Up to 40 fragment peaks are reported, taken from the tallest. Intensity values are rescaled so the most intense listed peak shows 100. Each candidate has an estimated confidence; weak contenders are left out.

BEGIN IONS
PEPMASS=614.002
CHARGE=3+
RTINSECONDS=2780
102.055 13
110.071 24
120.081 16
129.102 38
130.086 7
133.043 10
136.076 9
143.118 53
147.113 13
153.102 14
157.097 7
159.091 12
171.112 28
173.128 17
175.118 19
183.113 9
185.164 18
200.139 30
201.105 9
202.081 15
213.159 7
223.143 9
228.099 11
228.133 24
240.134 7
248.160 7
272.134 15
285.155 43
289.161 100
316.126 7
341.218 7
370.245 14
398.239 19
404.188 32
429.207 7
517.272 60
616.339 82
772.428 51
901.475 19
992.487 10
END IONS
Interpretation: GINILNSNLEGVVIDNR, firm, 99%
Modifications: none
Formula: C78H134N24O27
Calculated mass: 1838.9850 Da
Explained intensity: 81%
Backbone bonds with an ion: 10 of 16
Protein: Complement component C8 beta chain (c8b, A0A1S3R506)
Residues: 829-845
Order taken from the database: G1-I2, L5-L9, G11-V12
Assignments: y1 at 175.118 | y2 at 289.161 | y3 at 404.188 | y4 at 517.272 | y5 at 616.339 | y7 at 772.428 | y8 at 901.475 | b2 at 171.112 | b3 at 285.155 | b4 at 398.239 | y2-17 at 272.134 | b2-18 at 153.102 | a2 at 143.118 | a4 at 370.245 | internal-GV-28 at 129.102 | internal-GV at 157.097 | internal-VI-28 at 185.164 | internal-IN-28 at 200.139 | internal-NS at 202.081 | internal-VI at 213.159 | internal-IN at 228.133 | internal-NSN at 316.126 | internal-INI at 341.218 | internal-LNSN at 429.207 | immonium E at 102.055

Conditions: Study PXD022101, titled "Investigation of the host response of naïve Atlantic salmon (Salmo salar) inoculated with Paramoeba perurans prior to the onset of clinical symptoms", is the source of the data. Sample from Salmo salar. Recorded for this sample: material: blood serum. enzyme=trypsin. The measurements used Q Exactive as the mass spectrometer and HCD for fragmentation.